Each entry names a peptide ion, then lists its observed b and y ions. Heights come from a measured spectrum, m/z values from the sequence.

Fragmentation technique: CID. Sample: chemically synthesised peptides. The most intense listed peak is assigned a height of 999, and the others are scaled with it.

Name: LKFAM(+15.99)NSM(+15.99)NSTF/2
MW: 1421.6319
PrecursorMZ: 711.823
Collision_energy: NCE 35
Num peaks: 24
242.186 185 b2
267.134 333 y2
354.166 74 y3
389.255 111 b3
460.292 222 b4
468.209 74 y4
478.222 37 b8++
535.244 555 b9++
578.760 629 b10++
607.327 592 b5
615.244 444 y5
629.284 999 b11++
655.281 74 y11++
702.276 999 y6
721.370 222 b6
808.402 185 b7
816.319 296 y7
955.438 555 b8
963.355 333 y8
1034.392 111 y9
1069.480 740 b9
1156.513 814 b10
1181.460 555 y10
1257.560 74 b11

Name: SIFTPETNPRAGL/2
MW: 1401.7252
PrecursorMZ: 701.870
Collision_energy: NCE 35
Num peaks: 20
348.192 70 b3
416.262 10 y4
449.239 260 b4
477.754 230 y9++
513.314 210 y5
528.278 240 y10++
601.812 340 y11++
607.812 20 b11++
627.357 90 y6
636.323 60 b12++
658.354 10 y12++
675.335 50 b6
728.405 60 y7
776.383 30 b7
857.448 20 y8
890.425 70 b8
954.500 999 y9
1055.548 160 y10
1143.579 20 b10
1202.616 50 y11

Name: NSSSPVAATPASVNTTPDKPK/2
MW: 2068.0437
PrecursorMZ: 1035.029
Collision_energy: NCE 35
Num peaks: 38
372.261 60 y3
376.146 10 b4
572.267 20 b6
584.340 220 y5
627.838 30 y12++
643.305 20 b7
678.362 40 y13++
685.388 50 y6
713.880 20 y14++
714.342 50 b8
749.399 30 y15++
786.436 50 y7
798.933 50 y16++
815.389 80 b9
847.460 360 y17++
890.976 100 y18++
900.479 140 y8
912.442 30 b10
934.492 60 y19++
961.976 10 b20++
978.008 70 y20++
983.479 30 b11
999.547 110 y9
1070.511 20 b12
1086.579 70 y10
1157.616 50 y11
1169.580 20 b13
1254.669 999 y12
1355.717 430 y13
1384.670 20 b15
1426.754 240 y14
1485.718 50 b16
1497.791 180 y15
1596.859 10 y16
1693.912 50 y17
1697.798 50 b18
1780.944 10 y18
1825.893 20 b19

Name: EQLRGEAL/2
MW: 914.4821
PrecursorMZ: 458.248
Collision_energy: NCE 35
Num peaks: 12
132.102 159 y1
203.139 999 y2
258.108 159 b2
371.193 114 b3
389.203 136 y4
392.701 295 b7++
393.727 91 y7++
527.294 114 b4
545.304 340 y5
658.388 250 y6
713.358 159 b6
784.395 182 b7

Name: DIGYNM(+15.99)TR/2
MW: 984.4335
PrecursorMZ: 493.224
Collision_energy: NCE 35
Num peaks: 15
175.119 10 y1
229.118 200 b2
276.167 30 y2
286.140 50 b3
350.658 10 y5++
379.169 170 y6++
423.202 30 y3
435.711 50 y7++
449.203 80 b4
537.245 230 y4
563.246 10 b5
700.308 80 y5
710.281 20 b6
757.330 999 y6
811.329 20 b7

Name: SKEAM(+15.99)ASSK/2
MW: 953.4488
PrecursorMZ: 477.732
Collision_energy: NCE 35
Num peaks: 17
147.113 30 y1
216.134 224 b2
234.145 45 y2
321.177 30 y3
345.177 134 b3
361.163 15 b7++
370.168 15 y7++
392.214 60 y4
404.679 45 b8++
416.214 45 b4
434.216 209 y8++
539.249 30 y5
610.286 239 y6
634.286 30 b6
721.319 104 b7
739.329 999 y7
808.351 30 b8

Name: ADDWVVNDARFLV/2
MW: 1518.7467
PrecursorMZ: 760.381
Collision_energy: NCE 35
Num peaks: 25
231.170 30 y2
302.098 30 b3
378.239 70 y3
488.178 30 b4
516.795 20 y9++
534.340 70 y4
571.765 260 b10++
587.246 100 b5
605.377 90 y5
609.835 50 y10++
645.299 999 b11++
667.349 40 y11++
686.314 140 b6
701.841 949 b12++
720.404 120 y6
724.862 110 y12++
800.357 30 b7
834.447 100 y7
915.384 40 b8
933.515 130 y8
986.421 20 b9
1032.584 50 y9
1142.522 260 b10
1289.591 180 b11
1402.675 20 b12

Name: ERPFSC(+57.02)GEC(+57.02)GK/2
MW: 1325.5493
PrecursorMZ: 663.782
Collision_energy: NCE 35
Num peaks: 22
204.134 40 y2
286.151 160 b2
364.165 270 y3
399.149 20 y7++
493.208 20 y4
521.210 100 y9++
530.272 70 b4
550.229 110 y5
562.218 10 b9++
590.729 80 b10++
599.261 999 y10++
617.304 60 b5
710.260 70 y6
777.335 60 b6
797.292 130 y7
834.356 80 b7
944.360 20 y8
963.399 390 b8
1041.413 539 y9
1123.430 110 b9
1180.451 140 b10
1197.514 10 y10

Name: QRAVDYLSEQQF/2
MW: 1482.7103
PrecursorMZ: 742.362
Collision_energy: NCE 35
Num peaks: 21
285.167 48 b2
294.145 190 y2
356.204 95 b3
422.203 143 y3
455.272 428 b4
531.764 48 b9++
551.246 48 y4
570.299 380 b5
595.794 143 b10++
638.278 476 y5
659.823 999 b11++
678.333 143 y11++
733.363 571 b6
751.362 95 y6
846.447 951 b7
914.425 285 y7
933.479 238 b8
1029.452 143 y8
1062.521 380 b9
1190.580 380 b10
1199.558 48 y10